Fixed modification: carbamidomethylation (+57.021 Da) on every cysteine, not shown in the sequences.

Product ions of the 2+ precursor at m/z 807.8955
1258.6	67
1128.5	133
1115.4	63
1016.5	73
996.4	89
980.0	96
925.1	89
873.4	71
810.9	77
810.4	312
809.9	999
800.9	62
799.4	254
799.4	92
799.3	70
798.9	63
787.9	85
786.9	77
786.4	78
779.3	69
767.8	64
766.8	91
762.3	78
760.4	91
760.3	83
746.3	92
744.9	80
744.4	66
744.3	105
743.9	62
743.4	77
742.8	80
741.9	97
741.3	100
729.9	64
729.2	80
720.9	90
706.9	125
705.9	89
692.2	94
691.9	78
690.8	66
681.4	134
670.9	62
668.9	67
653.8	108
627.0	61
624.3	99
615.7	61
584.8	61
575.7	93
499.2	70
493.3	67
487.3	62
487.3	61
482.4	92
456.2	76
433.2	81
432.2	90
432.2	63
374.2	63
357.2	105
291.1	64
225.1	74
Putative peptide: RMVPEEEQELRAQ
Confidence in the match: 0.40
Observed mass: 1613.776 Da
Annotation: 357.2 -> y3-NH3, 374.2 -> y3, 456.2 -> a4, 487.3 -> y4, 720.9 -> y12-H2O(2+), 729.9 -> y12(2+), 744.3 -> y6, 798.9 -> p-H2O(2+), 873.4 -> y7, 1128.5 -> b9

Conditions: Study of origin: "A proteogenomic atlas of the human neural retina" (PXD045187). The sample comes from Homo sapiens. Sample details: material: neural retina; clinical group: healthy (no visual impairment). Peptides were produced with chymotrypsin as the protease. Measurements were performed with timsTOF Pro 2 as the instrument. Fragments were measured at unit resolution, so match them within 0.5 m/z.